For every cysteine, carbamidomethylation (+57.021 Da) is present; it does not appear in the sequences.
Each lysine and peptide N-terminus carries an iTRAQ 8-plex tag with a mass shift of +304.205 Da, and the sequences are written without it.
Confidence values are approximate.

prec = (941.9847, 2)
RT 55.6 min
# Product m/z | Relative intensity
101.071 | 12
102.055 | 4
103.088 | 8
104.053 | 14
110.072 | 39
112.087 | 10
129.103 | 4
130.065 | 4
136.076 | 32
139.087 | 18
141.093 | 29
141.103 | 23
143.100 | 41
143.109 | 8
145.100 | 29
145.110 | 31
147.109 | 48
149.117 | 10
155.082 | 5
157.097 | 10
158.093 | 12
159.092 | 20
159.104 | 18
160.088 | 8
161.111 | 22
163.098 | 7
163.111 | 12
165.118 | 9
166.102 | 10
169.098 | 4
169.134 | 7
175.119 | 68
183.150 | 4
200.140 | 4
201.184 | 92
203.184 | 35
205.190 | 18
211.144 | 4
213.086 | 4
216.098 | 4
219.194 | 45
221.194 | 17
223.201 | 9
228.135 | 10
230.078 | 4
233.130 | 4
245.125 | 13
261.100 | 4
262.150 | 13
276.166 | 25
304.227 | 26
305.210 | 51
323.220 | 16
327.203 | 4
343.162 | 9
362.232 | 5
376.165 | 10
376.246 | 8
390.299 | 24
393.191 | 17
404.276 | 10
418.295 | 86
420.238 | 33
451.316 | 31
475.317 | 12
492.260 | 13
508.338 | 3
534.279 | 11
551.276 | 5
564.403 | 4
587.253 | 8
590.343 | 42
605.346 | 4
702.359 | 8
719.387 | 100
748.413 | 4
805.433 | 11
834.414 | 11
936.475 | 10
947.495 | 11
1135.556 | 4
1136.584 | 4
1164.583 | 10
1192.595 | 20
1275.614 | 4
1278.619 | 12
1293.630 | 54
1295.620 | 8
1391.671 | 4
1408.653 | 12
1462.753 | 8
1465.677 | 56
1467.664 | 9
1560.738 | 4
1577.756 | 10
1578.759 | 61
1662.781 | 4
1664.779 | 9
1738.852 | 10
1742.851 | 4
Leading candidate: IGN(deam)TGGMLDNIVMSR 0.99
PTMs: deamidation on N3; Chemical formula: C71[13C]7H135N22[15N]O26S2; Theoretical neutral mass: 1881.9595 Da; Matched intensity: 40%; Cleavages seen: 13 of 14; Precursor neutral mass: 1881.955 Da; Stretches of unproven order: T4-G5
Fragment matches:
104.053,imm(M)
112.087,imm(R-NH3)
158.093,y1-NH3
175.119,y1
216.098,internal TGG
245.125,y2-NH3
262.150,y2
305.210,cleaved tag
327.203,internal NIV
343.162,internal LDN
376.165,y3-NH3
390.299,a1
393.191,y3
418.295,b1
475.317,b2
492.260,y4
590.343,b3
605.346,y5
702.359,y6-NH3
719.387,y6
748.413,b5
805.433,b6
834.414,y7
936.475,b7
947.495,y8
1135.556,y10
1136.584,a9
1164.583,b9
1275.614,y12-H2O
1278.619,b10
1293.630,y12
1408.653,y13
1465.677,y14

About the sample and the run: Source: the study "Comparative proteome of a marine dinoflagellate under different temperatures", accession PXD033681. The sample under study is from Prorocentrum donghaiense. Recorded for this sample: material: cells; medium: K medium in filtered seawater (30 psu); itraq mix: 19, 22, 25 and 28 °C, two biological replicates each. The digesting enzyme was trypsin. Fragmentation by HCD; spectra measured on Q Exactive.